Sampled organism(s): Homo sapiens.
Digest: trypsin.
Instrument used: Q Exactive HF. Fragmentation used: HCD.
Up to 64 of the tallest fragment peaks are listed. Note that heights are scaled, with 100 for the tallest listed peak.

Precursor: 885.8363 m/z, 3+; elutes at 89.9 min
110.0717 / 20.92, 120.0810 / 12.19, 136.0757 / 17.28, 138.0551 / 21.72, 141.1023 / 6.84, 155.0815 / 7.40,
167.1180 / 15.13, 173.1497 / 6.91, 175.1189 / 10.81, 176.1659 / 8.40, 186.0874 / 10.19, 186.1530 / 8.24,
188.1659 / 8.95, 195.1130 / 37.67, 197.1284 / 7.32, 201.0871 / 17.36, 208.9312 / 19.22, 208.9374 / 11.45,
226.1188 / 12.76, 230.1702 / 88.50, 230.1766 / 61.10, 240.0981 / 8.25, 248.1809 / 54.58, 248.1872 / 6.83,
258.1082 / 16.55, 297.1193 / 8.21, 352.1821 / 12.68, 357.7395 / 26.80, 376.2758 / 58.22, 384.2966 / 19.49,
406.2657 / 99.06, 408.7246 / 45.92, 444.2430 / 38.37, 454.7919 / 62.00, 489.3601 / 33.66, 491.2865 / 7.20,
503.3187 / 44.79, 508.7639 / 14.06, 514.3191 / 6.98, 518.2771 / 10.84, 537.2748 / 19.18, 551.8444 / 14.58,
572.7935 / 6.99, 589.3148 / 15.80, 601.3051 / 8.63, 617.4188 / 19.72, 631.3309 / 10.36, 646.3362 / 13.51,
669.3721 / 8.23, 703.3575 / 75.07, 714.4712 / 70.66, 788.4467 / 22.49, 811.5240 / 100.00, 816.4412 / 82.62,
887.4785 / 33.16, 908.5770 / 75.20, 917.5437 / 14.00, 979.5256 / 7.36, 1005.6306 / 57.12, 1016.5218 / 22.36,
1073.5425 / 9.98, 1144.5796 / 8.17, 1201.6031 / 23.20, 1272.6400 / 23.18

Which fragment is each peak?
376.2758 [y1]; 489.3601 [y2]; 617.4188 [y3]; 714.4712 [y4]; 357.7395 [y4^2]; 811.5240 [y5]; 406.2657 [y5^2]; 908.5770 [y6]; 454.7919 [y6^2]; 1005.6306 [y7]; 503.3187 [y7^2]; 551.8444 [y8^2]; 518.2771 [b4]; 589.3148 [b5]; 646.3362 [b6]; 703.3575 [b7]; 816.4412 [b8]; 887.4785 [b9]; 1016.5218 [b10]; 1073.5425 [b11]; 1144.5796 [b12]; 1201.6031 [b13]; 1272.6400 [b14]; 788.4467 [a8]; 167.1180 [internal-PP-28]; 186.0874 [internal-AGG]; 195.1130 [internal-PP]; 201.0871 [internal-AE]; 226.1188 [internal-PQ]; 240.0981 [internal-AEG-18]; 258.1082 [internal-AEG]; 230.1702 [cleaved tag]

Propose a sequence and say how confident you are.
  [TMT6plex]-SGGSAGGLAEGAGALAPPPPPPQIK[TMT6plex] (99%)

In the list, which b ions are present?
b4, b5, b6, b7, b8, b9, b10, b11, b12, b13 and b14.

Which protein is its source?
ETS domain-containing transcription factor ERF (ERF, P50548), residues 402 to 426.

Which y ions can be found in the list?
y1, y2, y3, y4, y5, y6, y7 and y8.

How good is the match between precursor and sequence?
The error is +2.8 ppm, given a calculated m/z of 885.8339.